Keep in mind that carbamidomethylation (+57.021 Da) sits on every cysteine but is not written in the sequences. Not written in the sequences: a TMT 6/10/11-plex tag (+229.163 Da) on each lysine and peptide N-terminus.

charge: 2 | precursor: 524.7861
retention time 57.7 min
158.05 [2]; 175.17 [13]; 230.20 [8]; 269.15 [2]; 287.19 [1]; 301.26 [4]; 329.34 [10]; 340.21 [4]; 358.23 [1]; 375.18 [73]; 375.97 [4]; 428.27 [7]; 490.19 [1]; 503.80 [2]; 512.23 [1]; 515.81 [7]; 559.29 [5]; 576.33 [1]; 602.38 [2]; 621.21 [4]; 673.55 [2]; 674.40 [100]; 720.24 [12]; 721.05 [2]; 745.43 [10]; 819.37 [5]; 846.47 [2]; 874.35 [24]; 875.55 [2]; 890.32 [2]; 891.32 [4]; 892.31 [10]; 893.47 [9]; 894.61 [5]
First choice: VVMDAER (99%)
Modified residues: only the fixed ones
Calculated monoisotopic mass: 1047.5586 Da
Precursor mass error: -0.9 ppm
Cleavages seen: 6 of 6
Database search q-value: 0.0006
Species: Paratrimastix pyriformis
Order taken from the database: none
Ions assigned: y(1) = 175.17, y(3) = 375.18, y(5) = 621.21, y(6) = 720.24, b(1) = 329.34, b(2) = 428.27, b(3) = 559.29, b(4) = 674.40, b(5) = 745.43, b(6) = 874.35, a(1) = 301.26, a(6) = 846.47, parent-18^2 = 515.81, y(6) isotope = 721.05

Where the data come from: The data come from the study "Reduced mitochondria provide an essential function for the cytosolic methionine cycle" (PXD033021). The sample was prepared from Paratrimastix pyriformis. Conditions of this sample: material: cells; tmt channels: differential centrifugation subcellular fractions (LOPIT). Proteins were subjected to digestion with trypsin. Setup: Orbitrap Fusion, CID. The fragment scans are low resolution (about ±0.5 m/z).